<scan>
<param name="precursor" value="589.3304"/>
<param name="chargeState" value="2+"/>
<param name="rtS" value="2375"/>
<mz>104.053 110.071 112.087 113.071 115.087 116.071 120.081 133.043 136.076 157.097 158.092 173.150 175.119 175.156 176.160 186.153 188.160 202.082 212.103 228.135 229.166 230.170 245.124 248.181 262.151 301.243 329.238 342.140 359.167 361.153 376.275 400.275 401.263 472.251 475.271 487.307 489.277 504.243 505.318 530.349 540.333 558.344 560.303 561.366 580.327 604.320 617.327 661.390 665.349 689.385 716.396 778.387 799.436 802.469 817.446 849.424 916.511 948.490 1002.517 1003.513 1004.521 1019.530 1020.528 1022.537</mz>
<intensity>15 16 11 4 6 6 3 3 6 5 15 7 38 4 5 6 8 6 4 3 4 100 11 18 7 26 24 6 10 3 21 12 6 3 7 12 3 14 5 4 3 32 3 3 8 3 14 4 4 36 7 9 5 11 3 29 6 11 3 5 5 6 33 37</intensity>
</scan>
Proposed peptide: [+229.1629]-VASAMLNSR, probability 99%
Elemental formula: C46[13C]4H89N14[15N]O15S
Calculated mass: 1176.6488 Da
Matched intensity: 59%
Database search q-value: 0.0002
From protein: protein-glutamine gamma-glutamyltransferase (f13a1b, I3K585)
Residues: 280-288
Taxon: Oreochromis niloticus
Neutral mass: 1176.646 Da
Assignments: 104.053 = M immonium | 112.087 = R-NH3 immonium | 158.092 = y1-NH3 | 175.119 = y1 | 202.082 = int(NS) | 228.135 = int(LN) | 230.170 = tag ion | 245.124 = y2-NH3 | 262.151 = y2 | 301.243 = a1 | 329.238 = b1 | 359.167 = y3-NH3 | 361.153 = int(ASAM) | 400.275 = b2 | 472.251 = y4-NH3 | 487.307 = b3 | 489.277 = y4 | 530.349 = a4 | 540.333 = b4-H2O | 558.344 = b4 | 580.327 = precursor-H2O++ | 661.390 = a5 | 689.385 = b5 | 778.387 = y7 | 802.469 = b6 | 849.424 = y8 | 916.511 = b7

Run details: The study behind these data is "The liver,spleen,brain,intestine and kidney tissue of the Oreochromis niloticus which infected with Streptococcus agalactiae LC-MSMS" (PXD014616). Species: Oreochromis niloticus niloticus. Experimental condition: fraction: 10. Protein cleavage by trypsin. Instrument: Q Exactive, HCD.